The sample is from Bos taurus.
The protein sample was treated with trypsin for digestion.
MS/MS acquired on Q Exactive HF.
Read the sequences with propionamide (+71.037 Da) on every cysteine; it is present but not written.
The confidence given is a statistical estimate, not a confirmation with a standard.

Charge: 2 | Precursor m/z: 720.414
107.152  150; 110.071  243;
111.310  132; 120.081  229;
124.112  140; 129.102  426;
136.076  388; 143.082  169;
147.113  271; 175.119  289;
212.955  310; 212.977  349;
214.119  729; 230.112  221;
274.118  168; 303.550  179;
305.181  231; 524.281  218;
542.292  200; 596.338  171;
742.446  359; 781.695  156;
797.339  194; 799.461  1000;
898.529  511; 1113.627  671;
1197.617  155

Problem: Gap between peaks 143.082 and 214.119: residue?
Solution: Between the peaks lies a gap of 71.037, matching alanine (A), for which the residue mass is 71.037.

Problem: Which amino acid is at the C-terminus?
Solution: K = lysine.

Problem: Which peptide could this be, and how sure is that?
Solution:
  AAALGSAVGPAGLVTGK - 99%

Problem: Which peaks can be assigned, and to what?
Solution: 129.10: y1-H2O | 143.08: b2 | 147.11: y1 | 214.12: b3 | 305.18: y3 | 524.28: b7-H2O | 542.29: b7 | 742.45: y8 | 799.46: y9 | 898.53: y10 | 1113.63: y13

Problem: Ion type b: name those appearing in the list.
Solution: b2, b3 and b7.

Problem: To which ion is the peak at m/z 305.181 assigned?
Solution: The peak at m/z 305.181 comes from y3, that is, the last 3 residues (TGK), charge 1+.

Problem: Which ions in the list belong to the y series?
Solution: y1, y3, y8, y9, y10 and y13.

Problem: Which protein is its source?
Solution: Unc-119 lipid binding chaperone B (UNC119B, A0ABI0NQL8), residues 8 to 24.